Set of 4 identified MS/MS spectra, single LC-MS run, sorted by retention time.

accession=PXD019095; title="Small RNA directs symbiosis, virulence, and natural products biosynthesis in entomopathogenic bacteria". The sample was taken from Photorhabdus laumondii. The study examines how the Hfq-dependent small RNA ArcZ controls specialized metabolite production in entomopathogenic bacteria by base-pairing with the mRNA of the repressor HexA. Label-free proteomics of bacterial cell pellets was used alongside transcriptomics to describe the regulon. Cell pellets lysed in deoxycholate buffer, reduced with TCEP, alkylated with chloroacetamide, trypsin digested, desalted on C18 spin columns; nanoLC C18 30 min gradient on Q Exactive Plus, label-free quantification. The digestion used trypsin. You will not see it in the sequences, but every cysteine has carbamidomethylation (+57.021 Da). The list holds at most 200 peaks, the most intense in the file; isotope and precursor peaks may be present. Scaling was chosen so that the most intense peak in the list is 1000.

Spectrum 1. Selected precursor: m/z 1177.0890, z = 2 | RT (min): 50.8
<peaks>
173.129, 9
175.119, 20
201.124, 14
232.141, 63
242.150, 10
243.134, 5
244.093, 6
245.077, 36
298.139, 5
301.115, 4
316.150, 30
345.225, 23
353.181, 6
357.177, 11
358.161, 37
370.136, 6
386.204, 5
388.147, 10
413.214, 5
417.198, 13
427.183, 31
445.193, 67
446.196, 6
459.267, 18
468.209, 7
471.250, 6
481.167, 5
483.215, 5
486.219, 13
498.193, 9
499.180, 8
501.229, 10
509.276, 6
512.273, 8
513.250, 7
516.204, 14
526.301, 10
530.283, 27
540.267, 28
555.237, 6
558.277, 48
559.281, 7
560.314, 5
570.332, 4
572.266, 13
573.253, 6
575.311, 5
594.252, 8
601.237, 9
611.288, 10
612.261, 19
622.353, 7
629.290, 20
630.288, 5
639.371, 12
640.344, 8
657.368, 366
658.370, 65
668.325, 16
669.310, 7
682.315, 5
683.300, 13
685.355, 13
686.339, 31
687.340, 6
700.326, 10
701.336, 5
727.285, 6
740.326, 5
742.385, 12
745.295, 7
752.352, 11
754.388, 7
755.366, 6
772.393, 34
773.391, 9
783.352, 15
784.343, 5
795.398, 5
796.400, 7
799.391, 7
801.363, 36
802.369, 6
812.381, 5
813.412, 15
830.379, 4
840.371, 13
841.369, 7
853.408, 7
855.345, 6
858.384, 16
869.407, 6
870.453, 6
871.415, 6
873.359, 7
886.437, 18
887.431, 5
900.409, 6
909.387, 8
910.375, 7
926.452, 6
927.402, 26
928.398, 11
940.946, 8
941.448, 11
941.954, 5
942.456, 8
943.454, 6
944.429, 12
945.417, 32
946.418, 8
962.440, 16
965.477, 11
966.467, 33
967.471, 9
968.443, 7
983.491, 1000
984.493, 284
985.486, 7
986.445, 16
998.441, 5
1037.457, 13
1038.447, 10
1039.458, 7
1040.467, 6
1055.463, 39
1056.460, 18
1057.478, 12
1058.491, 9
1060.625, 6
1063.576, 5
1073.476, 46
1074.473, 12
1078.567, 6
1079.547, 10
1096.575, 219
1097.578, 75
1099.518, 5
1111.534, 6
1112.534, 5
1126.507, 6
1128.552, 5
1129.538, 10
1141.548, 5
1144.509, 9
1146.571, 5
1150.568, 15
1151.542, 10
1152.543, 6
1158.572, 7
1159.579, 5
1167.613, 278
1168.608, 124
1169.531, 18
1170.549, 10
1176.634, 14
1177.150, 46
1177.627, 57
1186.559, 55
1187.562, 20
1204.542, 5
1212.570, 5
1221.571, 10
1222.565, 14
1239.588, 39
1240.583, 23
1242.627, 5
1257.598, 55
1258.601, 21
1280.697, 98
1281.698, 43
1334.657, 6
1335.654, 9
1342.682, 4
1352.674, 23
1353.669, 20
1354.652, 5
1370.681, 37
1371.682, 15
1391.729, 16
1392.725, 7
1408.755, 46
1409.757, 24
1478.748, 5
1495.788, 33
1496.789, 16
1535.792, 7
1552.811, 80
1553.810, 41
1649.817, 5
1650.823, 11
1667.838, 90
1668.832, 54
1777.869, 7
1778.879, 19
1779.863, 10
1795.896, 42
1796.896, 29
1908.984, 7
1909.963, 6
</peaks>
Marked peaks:
  173.13 a2
  175.12 y1
  201.12 b2
  232.14 y2
  242.15 int. LQ
  243.13 int. EL
  244.09 int. QD
  245.08 int. DE
  298.14 b3-H2O
  301.12 int. QDG
  316.15 b3
  345.23 y3
  357.18 int. LQD
  358.16 int. LDE
  386.20 int. GSQI
  388.15 int. QDGS
  417.20 a4
  427.18 b4-H2O
  445.19 b4
  446.20 b4 M+1
  459.27 y4
  471.25 int. LDEL
  486.22 int. DELQ
  530.28 a5
  540.27 b5-H2O
  558.28 b5
  559.28 b5 M+1
  560.31 y5
  640.34 y6-NH3
  657.37 y6
  658.37 y6 M+1
  668.33 b6-H2O
  669.31 b6-NH3
  686.34 b6
  687.34 b6 M+1
  754.39 y7-H2O
  755.37 y7-NH3
  772.39 y7
  773.39 y7 M+1
  783.35 b7-H2O
  784.34 b7-NH3
  801.36 b7
  802.37 b7 M+1
  830.38 a8
  840.37 b8-H2O
  841.37 b8-H2O M+1
  858.38 b8
  869.41 y8-NH3
  886.44 y8
  887.43 y8 M+1
  927.40 b9-H2O
  928.40 b9-H2O M+1
  945.42 b9
  946.42 b9 M+1
  965.48 y9-H2O
  966.47 y9-NH3
  967.47 y9-NH3 M+1
  983.49 y9
  984.49 y9 M+1
  985.49 y9 M+2
  1055.46 b10-H2O
  1056.46 b10-H2O M+1
  1057.48 b10-H2O M+2
  1058.49 b10-H2O M+3
  1073.48 b10
  1074.47 b10 M+1
  1078.57 y10-H2O
  1079.55 y10-NH3
  1096.58 y10
  1097.58 y10 M+1
  1158.57 a11
  1159.58 a11 M+1
  1167.61 y11
  1168.61 y11 M+1
  1169.53 b11-NH3
  1170.55 b11-NH3 M+1
  1186.56 b11
  1187.56 b11 M+1
  1239.59 b12-H2O
  1240.58 b12-H2O M+1
  1257.60 b12
  1258.60 b12 M+1
  1280.70 y12
  1281.70 y12 M+1
  1342.68 a13
  1352.67 b13-H2O
  1353.67 b13-H2O M+1
  1354.65 b13-H2O M+2
  1370.68 b13
  1371.68 b13 M+1
  1391.73 y13-NH3
  1392.73 y13-NH3 M+1
  1408.76 y13
  1409.76 y13 M+1
  1478.75 y14-NH3
  1495.79 y14
  1496.79 y14 M+1
  1535.79 y15-NH3
  1552.81 y15
  1553.81 y15 M+1
  1649.82 y16-H2O
  1650.82 y16-NH3
  1667.84 y16
  1668.83 y16 M+1
  1777.87 y17-H2O
  1778.88 y17-NH3
  1779.86 y17-NH3 M+1
  1795.90 y17
  1796.90 y17 M+1
  1908.98 y18
  1909.96 y18 M+1
Candidate peptides:
  SLDELQDGSQIALPNDPTNLGR, probability 99%
Mods: none | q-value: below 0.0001 | Species: Photorhabdus laumondii

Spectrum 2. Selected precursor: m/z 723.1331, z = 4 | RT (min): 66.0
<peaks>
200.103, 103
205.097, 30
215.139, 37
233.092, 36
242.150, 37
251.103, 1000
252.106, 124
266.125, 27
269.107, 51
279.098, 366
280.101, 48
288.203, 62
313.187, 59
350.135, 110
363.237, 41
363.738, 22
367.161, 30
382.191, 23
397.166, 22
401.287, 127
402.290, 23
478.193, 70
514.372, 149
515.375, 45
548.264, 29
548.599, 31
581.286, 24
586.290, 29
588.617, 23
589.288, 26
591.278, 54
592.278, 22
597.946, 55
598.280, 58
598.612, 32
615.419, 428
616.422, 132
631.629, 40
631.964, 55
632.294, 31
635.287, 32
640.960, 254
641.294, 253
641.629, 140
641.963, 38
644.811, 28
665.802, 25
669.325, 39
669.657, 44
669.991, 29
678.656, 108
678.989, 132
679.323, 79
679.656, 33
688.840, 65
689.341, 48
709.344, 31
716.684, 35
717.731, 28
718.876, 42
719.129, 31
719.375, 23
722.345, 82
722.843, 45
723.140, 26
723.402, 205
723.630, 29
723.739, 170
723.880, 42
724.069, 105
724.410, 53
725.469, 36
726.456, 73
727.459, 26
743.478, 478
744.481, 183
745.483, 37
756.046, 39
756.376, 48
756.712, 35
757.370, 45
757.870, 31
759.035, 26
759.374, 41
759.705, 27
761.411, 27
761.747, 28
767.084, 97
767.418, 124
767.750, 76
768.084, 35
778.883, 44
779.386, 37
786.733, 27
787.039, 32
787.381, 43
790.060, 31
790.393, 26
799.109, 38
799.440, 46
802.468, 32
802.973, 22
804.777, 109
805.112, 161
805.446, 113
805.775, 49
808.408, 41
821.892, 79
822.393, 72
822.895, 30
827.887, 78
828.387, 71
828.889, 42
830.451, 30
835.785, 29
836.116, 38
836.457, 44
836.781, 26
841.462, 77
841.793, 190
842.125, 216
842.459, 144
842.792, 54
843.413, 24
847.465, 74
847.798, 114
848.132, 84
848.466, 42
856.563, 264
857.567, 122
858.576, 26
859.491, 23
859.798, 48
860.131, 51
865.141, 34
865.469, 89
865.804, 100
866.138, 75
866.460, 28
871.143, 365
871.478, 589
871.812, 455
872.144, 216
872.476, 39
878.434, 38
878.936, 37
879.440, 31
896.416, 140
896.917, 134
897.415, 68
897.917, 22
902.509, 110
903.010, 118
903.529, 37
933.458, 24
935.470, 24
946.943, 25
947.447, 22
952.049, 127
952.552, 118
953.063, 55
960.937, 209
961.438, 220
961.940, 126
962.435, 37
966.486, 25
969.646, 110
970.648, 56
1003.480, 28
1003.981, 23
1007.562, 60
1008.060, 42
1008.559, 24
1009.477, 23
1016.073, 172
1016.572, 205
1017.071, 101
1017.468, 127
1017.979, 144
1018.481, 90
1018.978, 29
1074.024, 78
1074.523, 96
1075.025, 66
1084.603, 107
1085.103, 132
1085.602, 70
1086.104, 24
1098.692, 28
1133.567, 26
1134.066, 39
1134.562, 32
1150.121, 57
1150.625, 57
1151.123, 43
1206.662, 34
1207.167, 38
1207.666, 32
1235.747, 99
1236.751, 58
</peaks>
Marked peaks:
  200.10 int. AQ
  215.14 int. TL
  242.15 int. QL
  251.10 a2
  252.11 a2 M+1
  266.13 int. HQ
  269.11 int. MH
  279.10 b2
  280.10 b2 M+1
  288.20 y2
  313.19 int. AQL
  350.14 b3
  363.24 y6-H2O²⁺
  363.74 y6-H2O²⁺ M+1
  382.19 int. LMH
  397.17 int. MHQ
  401.29 y3
  402.29 y3 M+1
  478.19 b4
  514.37 y4
  515.38 y4 M+1
  591.28 b5
  592.28 int. PDHEL
  597.95 b15³⁺
  598.28 b15³⁺ M+1
  598.61 b15³⁺ M+2
  615.42 y5
  616.42 y5 M+1
  635.29 b11-NH3²⁺
  640.96 b16³⁺
  641.29 b16³⁺ M+1
  641.63 b16³⁺ M+2
  641.96 b16³⁺ M+3
  678.66 b17³⁺
  678.99 b17³⁺ M+1
  679.32 b17³⁺ M+2
  679.66 b17³⁺ M+3
  718.88 p-NH3⁴⁺
  719.13 p-NH3⁴⁺ M+1
  719.38 p-NH3⁴⁺ M+2
  723.14 p⁴⁺
  725.47 y6-H2O
  726.46 y6-NH3
  727.46 y6-NH3 M+1
  743.48 y6
  744.48 y6 M+1
  745.48 y6 M+2
  759.04 b19³⁺
  759.37 b19³⁺ M+1
  759.71 b19³⁺ M+2
  767.08 y19³⁺
  767.42 y19³⁺ M+1
  767.75 y19³⁺ M+2
  768.08 y19³⁺ M+3
  802.47 y13²⁺
  802.97 y13²⁺ M+1
  804.78 y20³⁺
  805.11 y20³⁺ M+1
  805.45 y20³⁺ M+2
  805.78 y20³⁺ M+3
  827.89 b14²⁺
  828.39 b14²⁺ M+1
  828.89 b14²⁺ M+2
  847.47 y21³⁺
  847.80 y21³⁺ M+1
  848.13 y21³⁺ M+2
  848.47 y21³⁺ M+3
  856.56 y7
  857.57 y7 M+1
  858.58 y7 M+2
  871.14 y22³⁺
  871.48 y22³⁺ M+1
  871.81 y22³⁺ M+2
  872.14 y22³⁺ M+3
  896.42 b15²⁺
  896.92 b15²⁺ M+1
  897.42 b15²⁺ M+2
  897.92 b15²⁺ M+3
  902.51 y15²⁺
  903.01 y15²⁺ M+1
  952.05 y16²⁺
  952.55 y16²⁺ M+1
  953.06 y16²⁺ M+2
  960.94 b16²⁺
  961.44 b16²⁺ M+1
  961.94 b16²⁺ M+2
  962.44 b16²⁺ M+3
  969.65 y8
  970.65 y8 M+1
  1007.56 y17-NH3²⁺
  1008.06 y17-NH3²⁺ M+1
  1008.56 y17-NH3²⁺ M+2
  1016.07 y17²⁺
  1016.57 y17²⁺ M+1
  1017.07 y17²⁺ M+2
  1074.02 b18²⁺
  1074.52 b18²⁺ M+1
  1075.03 b18²⁺ M+2
  1084.60 y18²⁺
  1085.10 y18²⁺ M+1
  1085.60 y18²⁺ M+2
  1086.10 y18²⁺ M+3
  1098.69 y9
  1150.12 y19²⁺
  1150.63 y19²⁺ M+1
  1151.12 y19²⁺ M+2
  1206.66 y20²⁺
  1207.17 y20²⁺ M+1
  1207.67 y20²⁺ M+2
  1235.75 y10
  1236.75 y10 M+1
Candidate peptides:
  DYAQLMHQVAERPDHELLQTLLLR, probability 99%
Mods: none | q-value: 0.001 | Species: Photorhabdus laumondii

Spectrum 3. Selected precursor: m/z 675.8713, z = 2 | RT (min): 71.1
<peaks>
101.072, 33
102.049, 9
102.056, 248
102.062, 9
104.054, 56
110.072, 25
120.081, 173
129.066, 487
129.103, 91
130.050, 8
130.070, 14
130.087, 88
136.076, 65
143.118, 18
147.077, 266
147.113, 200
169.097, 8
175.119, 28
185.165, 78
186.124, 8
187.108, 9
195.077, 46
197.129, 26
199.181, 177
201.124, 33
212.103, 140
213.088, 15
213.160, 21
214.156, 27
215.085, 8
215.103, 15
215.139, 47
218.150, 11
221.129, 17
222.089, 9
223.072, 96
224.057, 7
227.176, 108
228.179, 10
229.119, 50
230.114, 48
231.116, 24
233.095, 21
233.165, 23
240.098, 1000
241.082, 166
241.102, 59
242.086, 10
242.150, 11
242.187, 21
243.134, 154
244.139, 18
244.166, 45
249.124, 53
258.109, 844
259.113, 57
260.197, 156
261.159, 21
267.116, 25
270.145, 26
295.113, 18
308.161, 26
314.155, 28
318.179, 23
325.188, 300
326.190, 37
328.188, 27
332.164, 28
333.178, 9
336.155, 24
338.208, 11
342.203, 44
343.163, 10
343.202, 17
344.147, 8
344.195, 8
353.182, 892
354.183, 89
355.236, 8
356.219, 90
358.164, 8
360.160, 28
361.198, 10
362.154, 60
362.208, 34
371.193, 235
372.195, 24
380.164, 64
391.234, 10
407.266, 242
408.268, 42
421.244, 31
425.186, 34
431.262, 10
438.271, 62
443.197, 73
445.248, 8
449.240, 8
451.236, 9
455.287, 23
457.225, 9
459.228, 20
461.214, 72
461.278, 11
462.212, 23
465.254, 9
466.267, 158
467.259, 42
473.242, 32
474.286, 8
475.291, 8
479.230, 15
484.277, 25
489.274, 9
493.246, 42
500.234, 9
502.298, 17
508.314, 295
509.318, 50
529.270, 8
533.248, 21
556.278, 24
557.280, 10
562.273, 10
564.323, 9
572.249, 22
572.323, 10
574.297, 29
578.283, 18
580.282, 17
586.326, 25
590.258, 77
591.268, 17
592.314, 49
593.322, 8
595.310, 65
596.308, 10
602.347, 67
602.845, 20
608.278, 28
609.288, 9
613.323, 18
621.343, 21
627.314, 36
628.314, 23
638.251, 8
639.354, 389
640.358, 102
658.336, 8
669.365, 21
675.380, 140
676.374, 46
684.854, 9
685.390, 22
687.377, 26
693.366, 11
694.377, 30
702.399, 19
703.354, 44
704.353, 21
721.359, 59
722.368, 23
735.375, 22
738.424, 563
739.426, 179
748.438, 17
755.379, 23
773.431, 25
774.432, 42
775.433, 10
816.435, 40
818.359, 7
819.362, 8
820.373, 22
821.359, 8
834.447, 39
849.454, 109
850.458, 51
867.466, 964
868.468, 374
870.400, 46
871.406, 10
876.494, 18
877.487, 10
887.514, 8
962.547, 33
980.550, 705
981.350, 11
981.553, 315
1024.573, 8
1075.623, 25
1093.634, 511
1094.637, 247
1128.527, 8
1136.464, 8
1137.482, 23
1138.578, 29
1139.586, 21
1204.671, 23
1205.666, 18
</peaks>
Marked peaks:
  101.07 immonium Q
  102.06 a1
  104.05 immonium M
  120.08 immonium F
  129.10 y1-H2O
  130.09 y1-NH3
  147.11 y1
  199.18 int. LL-CO
  201.12 int. EV-CO
  214.16 int. QL-CO
  215.09 int. MT-H2O
  215.14 int. LE-CO
  221.13 int. TF-CO
  227.18 int. LL
  228.18 int. LL M+1
  229.12 int. EV
  230.11 a2
  231.12 int. VM
  233.10 int. MT
  233.17 int. FL-CO
  240.10 b2-H2O
  241.08 b2-NH3
  241.10 b2-H2O M+1
  242.09 b2-NH3 M+1
  242.15 int. QL
  242.19 y2-H2O
  243.13 int. LE
  244.14 int. LE M+1
  249.12 int. TF
  258.11 b2
  259.11 b2 M+1
  260.20 y2
  261.16 int. FL
  314.16 int. VMT-H2O
  332.16 int. VMT
  338.21 int. LLE-H2O
  342.20 int. LEV
  343.20 a3
  344.20 int. TFL-H2O
  353.18 b3-H2O
  354.18 b3-H2O M+1
  355.24 int. QLL
  356.22 int. LLE
  360.16 int. EVM
  361.20 y6-NH3²⁺
  362.15 int. MTF-H2O
  362.21 int. TFL
  371.19 b3
  372.20 b3 M+1
  380.16 int. MTF
  407.27 y3
  408.27 y3 M+1
  455.29 int. LLEV
  461.21 int. EVMT
  462.21 int. EVMT M+1
  466.27 b4-H2O
  473.24 int. LEVM
  479.23 int. VMTF
  484.28 b4
  493.25 int. MTFL
  508.31 y4
  509.32 y4 M+1
  595.31 b5-H2O
  596.31 b5-H2O M+1
  602.35 y10-H2O²⁺
  602.85 y10-H2O²⁺ M+1
  613.32 b5
  621.34 y5-H2O
  639.35 y5
  640.36 y5 M+1
  694.38 b6-H2O
  738.42 y6
  739.43 y6 M+1
  849.45 y7-H2O
  850.46 y7-H2O M+1
  867.47 y7
  868.47 y7 M+1
  962.55 y8-H2O
  980.55 y8
  981.55 y8 M+1
  1075.62 y9-H2O
  1093.63 y9
  1094.64 y9 M+1
Candidate peptides:
  EQLLEVMTFLK, probability 99%
Mods: none | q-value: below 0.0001 | Species: Photorhabdus laumondii

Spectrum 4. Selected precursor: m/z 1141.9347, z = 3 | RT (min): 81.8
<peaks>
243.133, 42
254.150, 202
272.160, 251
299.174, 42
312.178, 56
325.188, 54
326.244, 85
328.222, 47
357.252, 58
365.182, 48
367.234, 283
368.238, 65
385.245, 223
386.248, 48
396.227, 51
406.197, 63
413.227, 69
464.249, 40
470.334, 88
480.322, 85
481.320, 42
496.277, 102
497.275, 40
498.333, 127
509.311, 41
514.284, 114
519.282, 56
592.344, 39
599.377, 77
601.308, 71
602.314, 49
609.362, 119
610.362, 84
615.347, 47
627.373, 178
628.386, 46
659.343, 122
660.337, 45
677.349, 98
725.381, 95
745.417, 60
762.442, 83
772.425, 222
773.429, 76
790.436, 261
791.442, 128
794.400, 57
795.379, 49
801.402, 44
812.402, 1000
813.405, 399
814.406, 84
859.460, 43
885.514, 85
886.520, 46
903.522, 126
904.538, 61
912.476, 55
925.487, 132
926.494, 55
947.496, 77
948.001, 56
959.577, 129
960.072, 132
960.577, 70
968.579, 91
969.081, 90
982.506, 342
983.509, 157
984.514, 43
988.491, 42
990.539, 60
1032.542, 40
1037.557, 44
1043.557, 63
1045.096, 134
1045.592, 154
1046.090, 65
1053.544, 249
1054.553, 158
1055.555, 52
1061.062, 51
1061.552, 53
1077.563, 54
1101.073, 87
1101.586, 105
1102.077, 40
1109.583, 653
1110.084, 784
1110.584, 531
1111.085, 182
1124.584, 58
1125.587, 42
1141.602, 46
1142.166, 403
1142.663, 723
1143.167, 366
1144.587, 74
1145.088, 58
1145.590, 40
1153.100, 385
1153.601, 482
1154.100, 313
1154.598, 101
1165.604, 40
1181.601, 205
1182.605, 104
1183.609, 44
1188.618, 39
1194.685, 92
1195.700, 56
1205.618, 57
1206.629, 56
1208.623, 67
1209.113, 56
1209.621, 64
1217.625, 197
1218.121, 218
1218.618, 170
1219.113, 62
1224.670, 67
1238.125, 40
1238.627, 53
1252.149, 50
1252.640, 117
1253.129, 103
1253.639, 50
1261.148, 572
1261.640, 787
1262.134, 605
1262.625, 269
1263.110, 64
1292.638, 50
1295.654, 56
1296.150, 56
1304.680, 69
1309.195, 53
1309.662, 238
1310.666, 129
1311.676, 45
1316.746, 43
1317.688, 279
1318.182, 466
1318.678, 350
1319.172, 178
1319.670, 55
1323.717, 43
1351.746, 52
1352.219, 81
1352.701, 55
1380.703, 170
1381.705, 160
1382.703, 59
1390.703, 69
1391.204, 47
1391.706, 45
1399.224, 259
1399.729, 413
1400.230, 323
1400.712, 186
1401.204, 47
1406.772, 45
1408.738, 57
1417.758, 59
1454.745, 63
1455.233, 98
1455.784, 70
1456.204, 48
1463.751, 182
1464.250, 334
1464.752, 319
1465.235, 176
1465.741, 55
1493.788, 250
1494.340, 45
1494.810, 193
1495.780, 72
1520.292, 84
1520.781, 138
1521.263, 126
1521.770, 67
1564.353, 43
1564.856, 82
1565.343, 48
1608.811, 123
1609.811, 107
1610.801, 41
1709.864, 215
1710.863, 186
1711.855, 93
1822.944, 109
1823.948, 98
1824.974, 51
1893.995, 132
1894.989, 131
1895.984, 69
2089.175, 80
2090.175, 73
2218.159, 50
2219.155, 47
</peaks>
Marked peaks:
  243.13 int. LE
  254.15 b3-H2O
  272.16 b3
  312.18 y2
  325.19 int. LPN
  328.22 int. LTL
  357.25 a4
  367.23 b4-H2O
  368.24 b4-H2O M+1
  385.25 b4
  386.25 b4 M+1
  406.20 int. LEY
  413.23 y3
  470.33 a5
  480.32 b5-H2O
  481.32 b5-H2O M+1
  498.33 b5
  509.31 int. PGGIAL
  514.28 y4
  519.28 int. LLEY
  599.38 a6
  601.31 y5
  602.31 y5 M+1
  609.36 b6-H2O
  627.37 b6
  628.39 b6 M+1
  762.44 a7
  772.43 b7-H2O
  773.43 b7-H2O M+1
  790.44 b7
  791.44 b7 M+1
  794.40 y7-H2O
  795.38 y7-NH3
  812.40 y7
  813.41 y7 M+1
  814.41 y7 M+2
  885.51 b8-H2O
  886.52 b8-H2O M+1
  903.52 b8
  904.54 b8 M+1
  925.49 y8
  926.49 y8 M+1
  947.50 y18²⁺
  948.00 y18²⁺ M+1
  982.51 y9
  983.51 y9 M+1
  984.51 y9 M+2
  990.54 b9
  1032.54 y20²⁺
  1053.54 y10
  1054.55 y10 M+1
  1055.56 y10 M+2
  1061.06 y21²⁺
  1061.55 y21²⁺ M+1
  1101.07 y22-NH3²⁺
  1101.59 y22-NH3²⁺ M+1
  1102.08 y22-NH3²⁺ M+2
  1109.58 y22²⁺
  1110.08 y22²⁺ M+1
  1110.58 y22²⁺ M+2
  1111.09 y22²⁺ M+3
  1144.59 y23-NH3²⁺
  1145.09 y23-NH3²⁺ M+1
  1145.59 y23-NH3²⁺ M+2
  1153.10 y23²⁺
  1153.60 y23²⁺ M+1
  1154.10 y23²⁺ M+2
  1154.60 y23²⁺ M+3
  1181.60 y11
  1182.61 y11 M+1
  1183.61 y11 M+2
  1188.62 b11-H2O
  1208.62 y24-H2O²⁺
  1209.11 y24-H2O²⁺ M+1
  1209.62 y24-H2O²⁺ M+2
  1217.63 y24²⁺
  1218.12 y24²⁺ M+1
  1218.62 y24²⁺ M+2
  1219.11 y24²⁺ M+3
  1252.15 y25-H2O²⁺
  1252.64 y25-NH3²⁺
  1253.13 y25-NH3²⁺ M+1
  1253.64 y25-NH3²⁺ M+2
  1261.15 y25²⁺
  1261.64 y25²⁺ M+1
  1262.13 y25²⁺ M+2
  1262.63 y25²⁺ M+3
  1292.64 y12-NH3
  1309.66 y12
  1310.67 y12 M+1
  1311.68 y12 M+2
  1317.69 y26²⁺
  1318.18 y26²⁺ M+1
  1318.68 y26²⁺ M+2
  1319.17 y26²⁺ M+3
  1380.70 y13
  1381.71 y13 M+1
  1382.70 y13 M+2
  1390.70 y27-NH3²⁺
  1391.20 y27-NH3²⁺ M+1
  1391.71 y27-NH3²⁺ M+2
  1399.22 y27²⁺
  1399.73 y27²⁺ M+1
  1400.23 y27²⁺ M+2
  1400.71 y27²⁺ M+3
  1454.75 y28-H2O²⁺
  1455.23 y28-H2O²⁺ M+1
  1463.75 y28²⁺
  1464.25 y28²⁺ M+1
  1464.75 y28²⁺ M+2
  1465.24 y28²⁺ M+3
  1493.79 y14
  1494.81 y14 M+1
  1520.29 y29²⁺
  1520.78 y29²⁺ M+1
  1521.26 y29²⁺ M+2
  1521.77 y29²⁺ M+3
  1608.81 y15
  1609.81 y15 M+1
  1610.80 y15 M+2
  1709.86 y16
  1710.86 y16 M+1
  1711.86 y16 M+2
  1822.94 y17
  1823.95 y17 M+1
  1824.97 y17 M+2
  1894.00 y18
  1894.99 y18 M+1
  1895.98 y18 M+2
  2218.16 y22
  2219.16 y22 M+1
Candidate peptides:
  GLTLLEYISESPGGIALTDLAQQAGLPNSTTHR, probability 99%
Mods: none | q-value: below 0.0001 | Species: Photorhabdus laumondii
Further peaks fit a co-eluting peptide: GQIPTLLLDNNEILTEGSVIVQYIADQKPDK (3+), giving b3 299.17, b4 396.23, b5 497.28, b6 610.36, y5 615.35, y7 801.40, y9 1077.56, y10 1205.62, y11 1304.68, y12 1417.76